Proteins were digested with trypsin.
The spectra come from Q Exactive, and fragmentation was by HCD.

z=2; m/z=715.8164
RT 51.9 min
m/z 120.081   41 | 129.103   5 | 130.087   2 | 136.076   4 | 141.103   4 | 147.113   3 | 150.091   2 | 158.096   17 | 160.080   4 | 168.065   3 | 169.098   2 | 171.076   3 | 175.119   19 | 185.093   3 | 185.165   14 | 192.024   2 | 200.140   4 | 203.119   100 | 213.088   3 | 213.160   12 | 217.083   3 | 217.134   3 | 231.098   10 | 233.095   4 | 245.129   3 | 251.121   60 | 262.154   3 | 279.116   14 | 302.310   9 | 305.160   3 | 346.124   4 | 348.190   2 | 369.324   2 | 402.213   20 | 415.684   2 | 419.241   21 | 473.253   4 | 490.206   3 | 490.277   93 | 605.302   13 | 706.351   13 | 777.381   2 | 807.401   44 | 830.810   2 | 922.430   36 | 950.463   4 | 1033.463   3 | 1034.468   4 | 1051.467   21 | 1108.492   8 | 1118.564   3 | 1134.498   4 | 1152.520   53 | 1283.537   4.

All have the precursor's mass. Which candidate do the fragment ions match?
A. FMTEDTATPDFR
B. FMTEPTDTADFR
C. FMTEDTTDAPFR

Option: C; peptide: FMTEDTTDAPFR. Number of matched b and y ions: 8 for A, 6 for B and 10 for C.

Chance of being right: 0.99
Peak labels: y4 (490.28); a2 (251.12); y10 (1152.52); y7 (807.40); imm F (120.08); y8 (922.43); y9 (1051.47); y3 (419.24); y3-NH3 (402.21); y1 (175.12); b2 (279.12); y6 (706.35); y5 (605.30); int(TE) (231.10); y10-H2O (1134.50); int(AP-CO) (141.10); int(TED) (346.12); int(MT) (233.10); y4-NH3 (473.25); int(PF) (245.13); int(DT) (217.08); y9-H2O (1033.46); y2-NH3 (305.16); int(TE-H2O) (213.09); int(PF-CO) (217.13); int(AP) (169.10)